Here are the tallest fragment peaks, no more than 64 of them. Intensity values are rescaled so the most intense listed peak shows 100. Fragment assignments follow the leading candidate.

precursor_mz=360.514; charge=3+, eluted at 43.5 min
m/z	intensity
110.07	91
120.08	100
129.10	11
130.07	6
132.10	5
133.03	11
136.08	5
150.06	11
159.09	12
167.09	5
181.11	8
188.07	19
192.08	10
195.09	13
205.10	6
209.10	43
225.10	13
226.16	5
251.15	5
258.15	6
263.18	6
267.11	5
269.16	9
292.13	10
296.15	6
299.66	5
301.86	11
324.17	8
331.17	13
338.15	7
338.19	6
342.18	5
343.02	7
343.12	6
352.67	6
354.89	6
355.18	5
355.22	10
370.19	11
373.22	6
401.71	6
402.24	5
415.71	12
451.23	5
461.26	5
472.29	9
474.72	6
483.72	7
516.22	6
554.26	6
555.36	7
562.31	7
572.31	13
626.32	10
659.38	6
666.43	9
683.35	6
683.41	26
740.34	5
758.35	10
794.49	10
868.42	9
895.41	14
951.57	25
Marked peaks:
m/z 205.10: y1 +W
m/z 292.13: y2 +S
m/z 516.22: y4 +SH
m/z 758.35: y6 +EI
m/z 895.41: y7 +H
m/z 483.72: y8^2 +A
m/z 451.23: b4
m/z 740.34: y6-H2O
m/z 474.72: y8-H2O^2
m/z 338.15: AHE internal
m/z 338.19: ISH internal
m/z 110.07: immonium H
m/z 159.09: immonium W
Sequence: IAHEISHSW (secure)
Chemical formula: C49H70N14O14
Share of listed intensity explained: 24%
Observed mass: 1078.520 Da
Residues whose order the peaks leave open: S6-H7

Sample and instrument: The sample derives from Homo sapiens. Recorded for this sample: material: primary tumor tissue (colon); clinical group: colorectal adenocarcinoma; extract: HLA class I peptides (W6/32 immunoprecipitation). Measurement was carried out with no protease digestion. Mass spectrometer: Orbitrap Ascend.